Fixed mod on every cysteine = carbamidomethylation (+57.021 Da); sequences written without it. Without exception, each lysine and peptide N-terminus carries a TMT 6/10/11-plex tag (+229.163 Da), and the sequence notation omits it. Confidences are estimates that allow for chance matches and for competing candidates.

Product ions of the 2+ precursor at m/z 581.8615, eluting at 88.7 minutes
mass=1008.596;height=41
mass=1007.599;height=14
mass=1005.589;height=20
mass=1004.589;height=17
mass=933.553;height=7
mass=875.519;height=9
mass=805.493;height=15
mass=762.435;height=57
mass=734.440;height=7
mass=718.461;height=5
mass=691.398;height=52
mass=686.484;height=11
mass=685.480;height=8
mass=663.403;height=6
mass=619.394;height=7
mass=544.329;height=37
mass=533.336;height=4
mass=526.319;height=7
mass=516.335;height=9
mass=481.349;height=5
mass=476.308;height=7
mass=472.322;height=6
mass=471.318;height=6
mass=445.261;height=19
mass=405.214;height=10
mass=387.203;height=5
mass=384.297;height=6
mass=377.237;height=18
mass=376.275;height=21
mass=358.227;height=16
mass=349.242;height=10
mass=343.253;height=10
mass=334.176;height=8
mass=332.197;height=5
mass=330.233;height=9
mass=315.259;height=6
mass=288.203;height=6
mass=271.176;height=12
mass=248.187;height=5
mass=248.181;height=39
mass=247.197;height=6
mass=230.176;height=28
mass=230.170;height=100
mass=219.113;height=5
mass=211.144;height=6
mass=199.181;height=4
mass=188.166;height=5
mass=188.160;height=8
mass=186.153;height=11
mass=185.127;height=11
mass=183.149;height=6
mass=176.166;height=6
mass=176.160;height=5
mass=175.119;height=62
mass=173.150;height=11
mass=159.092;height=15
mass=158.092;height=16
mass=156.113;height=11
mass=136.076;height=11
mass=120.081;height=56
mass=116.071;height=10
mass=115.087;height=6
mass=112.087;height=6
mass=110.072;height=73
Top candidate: QSVFAILR, 0.99
Modifications: only the fixed ones; Elemental formula: C51[13C]4H92N13[15N]O13; Calculated monoisotopic mass: 1161.7073 Da; Error: +1.0 ppm; Source protein: Small subunit processome component 20 homolog (UTP20, O75691); Taxon: Homo sapiens; Measured neutral mass: 1161.708 Da; Order taken from the database: none
Peaks accounted for:
ion	m/z
immonium R-NH3	112.087
immonium F	120.081
y1-NH3+	158.092
y1+	175.119
tag ion	230.170
y2-NH3+	271.176
y2+	288.203
a1+	330.233
int FAI	332.197
int SVF	334.176
b1+	358.227
int SVFA	405.214
b2+	445.261
y4+	472.322
a3+	516.335
b3-H2O+	526.319
b3+	544.329
y5+	619.394
a4+	663.403
b4+	691.398
y6+	718.461
a5+	734.440
b5+	762.435
y7+	805.493
b6+	875.519

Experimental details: The analysed material came from Homo sapiens. Methanol/chloroform precipitation, urea lysis, LysC/trypsin digestion, C18 SepPak desalting, TMT labelling, pooling, high-pH reversed-phase fractionation (8 fractions); Q Exactive HF. The protease here was trypsin. Acquired on Q Exactive HF with HCD.